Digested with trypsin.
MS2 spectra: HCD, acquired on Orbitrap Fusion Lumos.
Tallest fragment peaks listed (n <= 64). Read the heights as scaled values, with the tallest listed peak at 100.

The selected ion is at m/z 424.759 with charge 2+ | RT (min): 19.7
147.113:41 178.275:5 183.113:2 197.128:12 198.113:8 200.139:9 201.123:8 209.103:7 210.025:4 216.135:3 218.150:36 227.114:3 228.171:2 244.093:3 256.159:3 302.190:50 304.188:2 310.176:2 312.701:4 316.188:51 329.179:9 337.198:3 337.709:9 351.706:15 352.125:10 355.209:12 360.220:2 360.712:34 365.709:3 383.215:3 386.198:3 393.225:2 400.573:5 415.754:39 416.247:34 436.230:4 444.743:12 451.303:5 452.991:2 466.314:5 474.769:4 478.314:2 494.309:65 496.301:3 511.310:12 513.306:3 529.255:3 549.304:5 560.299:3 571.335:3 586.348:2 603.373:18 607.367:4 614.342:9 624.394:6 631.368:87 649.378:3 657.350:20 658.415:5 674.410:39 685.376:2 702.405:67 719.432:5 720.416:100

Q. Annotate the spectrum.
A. 631.368 [b5]; 702.405 [b6]; 494.309 [b4]; 316.188 [b5^2+]; 147.113 [y1]; 415.754 [prec-H2O^2+]; 674.410 [a6]; 218.150 [y2]; 416.247 [prec-NH3^2+]; 603.373 [a5]; 351.706 [b6^2+]; 197.128 [a2]; 355.209 [y3]; 511.310 [y4]; 614.342 [b5-NH3]; 200.139 [y2-H2O]; 201.123 [y2-NH3]; 209.103 [int(HA)]; 624.394 [y5]; 466.314 [a4]; 312.701 [y5^2+]; 607.367 [y5-NH3]; 337.198 [y3-H2O]; 256.159 [y4^2+]; 304.188 [y5-NH3^2+]; 685.376 [b6-NH3]

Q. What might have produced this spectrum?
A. [-17.0265]-QLLRHAK
Estimated probability: 99%
Close rivals: none in contention

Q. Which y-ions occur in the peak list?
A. y1, y2, y3, y4 and y5.

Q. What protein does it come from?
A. E3 ubiquitin-protein ligase ZFP91 (ZFP91, Q96JP5, Homo sapiens), residues 358 to 364 (not unique: other genes encoding it, 2).

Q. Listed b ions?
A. b4, b5 and b6.